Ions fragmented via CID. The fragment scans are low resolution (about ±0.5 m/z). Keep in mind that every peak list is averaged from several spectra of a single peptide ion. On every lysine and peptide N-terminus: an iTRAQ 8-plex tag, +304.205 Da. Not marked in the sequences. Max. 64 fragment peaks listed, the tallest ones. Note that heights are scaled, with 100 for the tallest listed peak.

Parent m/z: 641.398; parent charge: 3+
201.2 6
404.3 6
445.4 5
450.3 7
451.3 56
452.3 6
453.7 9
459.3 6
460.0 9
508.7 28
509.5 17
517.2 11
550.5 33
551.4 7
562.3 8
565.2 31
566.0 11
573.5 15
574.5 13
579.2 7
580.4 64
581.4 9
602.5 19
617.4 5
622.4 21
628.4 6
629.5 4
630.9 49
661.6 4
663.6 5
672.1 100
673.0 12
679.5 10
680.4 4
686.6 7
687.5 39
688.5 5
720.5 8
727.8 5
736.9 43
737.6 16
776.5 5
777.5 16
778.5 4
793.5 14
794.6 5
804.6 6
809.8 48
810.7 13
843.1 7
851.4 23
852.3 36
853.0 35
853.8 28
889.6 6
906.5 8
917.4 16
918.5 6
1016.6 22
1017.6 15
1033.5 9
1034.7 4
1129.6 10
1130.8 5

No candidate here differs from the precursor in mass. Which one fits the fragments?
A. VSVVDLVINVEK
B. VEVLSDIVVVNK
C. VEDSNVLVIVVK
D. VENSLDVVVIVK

A; VSVVDLVINVEK.

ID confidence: very high, 99%
Labelled peaks: 404.3 is b1, 450.3 is b6-H2O++, 451.3 is y1, 452.3 is y1 isotope, 453.7 is y5++, 459.3 is b6++, 508.7 is b7++, 562.3 is y2-H2O or a3, 565.2 is b8++, 580.4 is y2, 581.4 is y2 isotope, 617.4 is y8++, 622.4 is b9++, 672.1 is b10++, 679.5 is y3, 680.4 is y3 isotope, 736.9 is b11++, 793.5 is y4, 794.6 is y4 isotope, 804.6 is b5, 906.5 is y5, 917.4 is b6, 918.5 is b6 isotope, 1016.6 is b7, 1017.6 is b7 isotope, 1129.6 is b8, 1130.8 is b8 isotope